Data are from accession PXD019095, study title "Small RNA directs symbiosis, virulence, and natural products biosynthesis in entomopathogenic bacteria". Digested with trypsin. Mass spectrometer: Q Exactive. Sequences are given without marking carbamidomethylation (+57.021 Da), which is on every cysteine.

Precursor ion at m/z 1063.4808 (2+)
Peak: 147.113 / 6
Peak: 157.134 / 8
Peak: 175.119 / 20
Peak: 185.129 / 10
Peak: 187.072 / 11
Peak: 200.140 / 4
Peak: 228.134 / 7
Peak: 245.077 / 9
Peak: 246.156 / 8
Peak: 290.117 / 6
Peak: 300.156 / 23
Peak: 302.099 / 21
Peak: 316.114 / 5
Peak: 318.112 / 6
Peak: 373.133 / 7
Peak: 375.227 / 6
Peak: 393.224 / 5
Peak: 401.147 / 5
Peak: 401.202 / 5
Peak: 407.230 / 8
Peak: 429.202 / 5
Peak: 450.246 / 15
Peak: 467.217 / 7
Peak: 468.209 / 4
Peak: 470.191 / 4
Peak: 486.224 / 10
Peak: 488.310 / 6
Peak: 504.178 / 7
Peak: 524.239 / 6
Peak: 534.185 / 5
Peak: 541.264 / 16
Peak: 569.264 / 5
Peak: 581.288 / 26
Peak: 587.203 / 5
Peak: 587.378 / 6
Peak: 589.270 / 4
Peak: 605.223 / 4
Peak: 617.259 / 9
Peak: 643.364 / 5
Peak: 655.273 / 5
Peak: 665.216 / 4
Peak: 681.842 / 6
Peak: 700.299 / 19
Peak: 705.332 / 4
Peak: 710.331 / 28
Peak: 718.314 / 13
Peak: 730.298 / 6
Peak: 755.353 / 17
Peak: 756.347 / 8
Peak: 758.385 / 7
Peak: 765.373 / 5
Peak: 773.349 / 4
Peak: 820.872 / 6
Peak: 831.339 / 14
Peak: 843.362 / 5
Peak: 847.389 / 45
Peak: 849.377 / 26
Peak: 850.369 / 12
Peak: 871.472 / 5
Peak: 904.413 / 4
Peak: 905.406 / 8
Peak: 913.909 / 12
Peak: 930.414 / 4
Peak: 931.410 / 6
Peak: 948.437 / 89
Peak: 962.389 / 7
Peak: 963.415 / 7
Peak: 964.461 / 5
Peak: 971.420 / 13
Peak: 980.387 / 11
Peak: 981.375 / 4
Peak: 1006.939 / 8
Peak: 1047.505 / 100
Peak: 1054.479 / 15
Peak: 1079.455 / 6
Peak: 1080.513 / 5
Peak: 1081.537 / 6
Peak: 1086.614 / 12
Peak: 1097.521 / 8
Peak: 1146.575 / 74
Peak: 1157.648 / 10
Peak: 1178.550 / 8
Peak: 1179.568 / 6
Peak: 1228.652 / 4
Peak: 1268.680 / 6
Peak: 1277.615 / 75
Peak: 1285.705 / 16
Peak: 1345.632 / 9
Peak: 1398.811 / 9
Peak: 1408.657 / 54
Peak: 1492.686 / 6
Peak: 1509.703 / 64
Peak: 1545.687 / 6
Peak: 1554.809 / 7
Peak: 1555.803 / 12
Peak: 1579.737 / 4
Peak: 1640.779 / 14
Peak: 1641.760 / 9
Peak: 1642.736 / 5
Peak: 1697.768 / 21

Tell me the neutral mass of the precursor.
2124.947 Da, calculated as (m/z − 1.00728) × 2.

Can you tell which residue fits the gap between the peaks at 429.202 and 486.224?
A residue mass of 57.021, that of glycine (G), matches the observed gap of 57.022.

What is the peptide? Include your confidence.
LADEGMTMMVVTHEMGFAR - 0.99

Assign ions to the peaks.
157.134 is a2, 175.119 is y1, 185.129 is b2, 187.072 is int AD, 245.077 is int DE, 246.156 is y2, 290.117 is int GMT, 300.156 is b3, 302.099 is int DEG, 316.114 is int ADE, 318.112 is int EGM, 373.133 is int ADEG, 393.224 is y3, 401.202 is a4, 429.202 is b4, 450.246 is y4, 468.209 is b5-H2O, 486.224 is b5, 581.288 is y5, 589.270 is a6, 617.259 is b6, 700.299 is b7-H2O, 710.331 is y6, 718.314 is b7, 755.353 is y13^2, 773.349 is b14^2, 820.872 is y14^2, 831.339 is b8-H2O, 847.389 is y7, 913.909 is y16^2, 931.410 is y8-NH3, 948.437 is y8, 971.420 is y17^2, 980.387 is b9, 981.375 is b9 13C, 1006.939 is y18^2, 1047.505 is y9, 1054.479 is precursor-H2O^2, 1079.455 is b10, 1146.575 is y10, 1277.615 is y11, 1408.657 is y12, 1492.686 is y13-NH3, 1509.703 is y13, 1545.687 is b14, 1697.768 is y15

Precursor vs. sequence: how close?
The theoretical value, m/z 1063.4805, yields a relative error of +0.3 ppm.

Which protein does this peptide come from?
ATP-binding cassette domain-containing protein (GPY51_11855, A0A6L9JNT6), residues 182 to 200.